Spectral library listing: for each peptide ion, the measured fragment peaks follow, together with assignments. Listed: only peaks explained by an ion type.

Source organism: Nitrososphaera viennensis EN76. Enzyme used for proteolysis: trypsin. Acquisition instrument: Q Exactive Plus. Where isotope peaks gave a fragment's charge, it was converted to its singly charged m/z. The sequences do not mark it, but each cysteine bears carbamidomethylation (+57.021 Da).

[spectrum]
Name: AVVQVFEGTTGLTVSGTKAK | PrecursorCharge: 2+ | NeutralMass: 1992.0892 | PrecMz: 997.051
#, Peak m/z, abundance, ion
1, 143.118, 7.7, a2
2, 171.113, 28.9, b2
3, 200.138, 3.2, y2-H2O
4, 228.135, 54.3, VQ internal
5, 270.180, 23.6, b3
6, 327.202, 7.4, VVQ internal
7, 398.239, 37.4, b4
8, 497.309, 16.9, b5
9, 504.316, 6.3, y5
10, 591.346, 25.0, y6
11, 791.457, 4.4, y8
12, 961.565, 4.6, y10
13, 1220.690, 59.5, y13
14, 1349.719, 38.7, y14
15, 1496.800, 100.0, y15
16, 1595.869, 5.8, y16
Conf.: 0.99

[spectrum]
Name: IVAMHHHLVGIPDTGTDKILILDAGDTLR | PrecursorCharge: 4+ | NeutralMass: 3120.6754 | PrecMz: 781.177
#, Peak m/z, abundance, ion
1, 175.119, 36.1, y1
2, 185.165, 95.7, a2
3, 213.160, 68.4, b2
4, 389.250, 20.2, y3
5, 470.252, 22.1, b8++
6, 561.299, 14.4, y5
7, 587.228, 26.9, PDTGTD internal
8, 632.336, 65.0, y6
9, 689.353, 14.1, b6
10, 747.363, 92.3, y7
11, 826.413, 84.6, b7
12, 860.447, 94.4, y8
13, 973.529, 82.9, y9
14, 1086.614, 83.8, y10
15, 1095.588, 100.0, b10
16, 1180.676, 29.0, a11
17, 1199.701, 28.1, y11
18, 1208.677, 40.2, b11
19, 1914.015, 65.7, y18
Conf.: 0.99

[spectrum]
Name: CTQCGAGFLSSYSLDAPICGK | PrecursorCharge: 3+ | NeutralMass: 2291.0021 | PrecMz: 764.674
#, Peak m/z, abundance, ion
1, 173.129, 13.5, LS-CO internal
2, 183.150, 4.9, PI-CO internal
3, 186.124, 3.6, y2-H2O
4, 201.124, 10.8, LS internal
5, 204.134, 19.3, y2
6, 211.144, 2.6, PI internal
7, 223.107, 11.1, SY-CO internal
8, 229.117, 2.1, LD internal
9, 251.102, 6.0, SY internal
10, 262.085, 2.5, b2
11, 316.149, 2.4, SLD internal
12, 364.165, 50.1, y3
13, 371.174, 11.9, PIC internal
14, 372.134, 4.2, b3-H2O
15, 390.144, 6.8, b3
16, 574.301, 100.0, y5
17, 645.339, 50.1, y6
18, 678.227, 4.4, b6
19, 735.253, 20.8, b7
20, 760.365, 66.0, y7
21, 864.311, 8.8, b8-H2O
22, 873.442, 18.3, y8
23, 882.323, 43.5, b8
24, 960.487, 44.1, y9
25, 977.398, 2.6, b9-H2O
26, 1123.545, 6.6, y10
27, 1210.575, 9.8, y11
Conf.: 0.99

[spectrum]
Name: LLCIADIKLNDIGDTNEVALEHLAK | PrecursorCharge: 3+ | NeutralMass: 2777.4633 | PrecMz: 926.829
#, Peak m/z, abundance, ion
1, 199.181, 66.9, a2
2, 227.175, 28.8, b2
3, 228.176, 5.2, b2 iso1
4, 246.127, 27.7, LC-CO internal
5, 274.121, 18.8, LC internal
6, 387.208, 86.5, b3
7, 458.242, 12.0, LCIA internal
8, 468.294, 31.0, y4
9, 500.291, 6.3, b4
10, 597.339, 22.9, y5
11, 686.352, 8.7, b6
12, 710.429, 11.3, y6
13, 781.457, 100.0, y7
14, 880.523, 40.6, y8
15, 1009.558, 9.2, y9
16, 1123.606, 12.1, y10
17, 1140.104, 16.2, y21++
18, 1224.649, 7.9, y11
19, 1269.692, 7.7, b11
20, 1339.686, 10.1, y12
21, 1396.708, 51.7, y13
22, 1509.781, 9.1, y14
23, 1738.833, 8.0, y16
24, 2279.179, 22.2, y21
Conf.: 0.99